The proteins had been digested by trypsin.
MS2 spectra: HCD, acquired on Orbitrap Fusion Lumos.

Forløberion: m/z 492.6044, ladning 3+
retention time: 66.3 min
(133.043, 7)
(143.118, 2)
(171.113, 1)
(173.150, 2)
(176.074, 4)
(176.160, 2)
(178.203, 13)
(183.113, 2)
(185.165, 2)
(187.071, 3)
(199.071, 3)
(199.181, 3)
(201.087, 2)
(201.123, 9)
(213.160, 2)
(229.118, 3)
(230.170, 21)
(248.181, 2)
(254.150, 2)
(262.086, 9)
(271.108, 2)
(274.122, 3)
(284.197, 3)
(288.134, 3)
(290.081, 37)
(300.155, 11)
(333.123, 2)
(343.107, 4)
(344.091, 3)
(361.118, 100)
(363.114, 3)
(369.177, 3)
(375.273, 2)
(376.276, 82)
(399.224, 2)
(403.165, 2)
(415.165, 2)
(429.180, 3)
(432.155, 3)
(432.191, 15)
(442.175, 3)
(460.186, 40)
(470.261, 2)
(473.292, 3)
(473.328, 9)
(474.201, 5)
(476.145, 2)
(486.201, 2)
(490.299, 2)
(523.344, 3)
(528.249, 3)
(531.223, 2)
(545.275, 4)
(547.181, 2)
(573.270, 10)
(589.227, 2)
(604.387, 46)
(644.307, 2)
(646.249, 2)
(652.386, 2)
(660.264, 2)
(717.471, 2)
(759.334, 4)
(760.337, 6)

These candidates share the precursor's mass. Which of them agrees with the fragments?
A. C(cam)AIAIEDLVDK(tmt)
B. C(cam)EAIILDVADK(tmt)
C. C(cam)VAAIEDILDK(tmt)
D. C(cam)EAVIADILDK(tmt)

C(cam)EAVIADILDK(tmt), option D. A count of matched b and y ions gives 1 for A, 4 for B, 5 for C and 9 for D.

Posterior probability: 0.99
Peak labels:
| m/z | ion |
|---|---|
| 133.04 | a1 |
| 143.12 | AV-CO internal |
| 171.11 | AV internal |
| 185.17 | VI-CO internal |
| 187.07 | AD internal |
| 201.09 | EA internal |
| 201.12 | DI-CO internal |
| 213.16 | VI internal |
| 229.12 | DI internal |
| 230.17 | intact tag |
| 262.09 | a2 |
| 284.20 | AVI internal |
| 290.08 | b2 |
| 300.16 | EAV internal |
| 333.12 | a3 |
| 343.11 | b3-H2O |
| 361.12 | b3 |
| 376.28 | y1 |
| 399.22 | VIAD internal |
| 432.19 | a4 |
| 442.18 | b4-H2O |
| 460.19 | b4 |
| 473.29 | y2-H2O |
| 545.28 | a5 |
| 573.27 | b5 |
| 604.39 | y3 |
| 644.31 | b6 |
| 717.47 | y4 |
| 759.33 | b7 |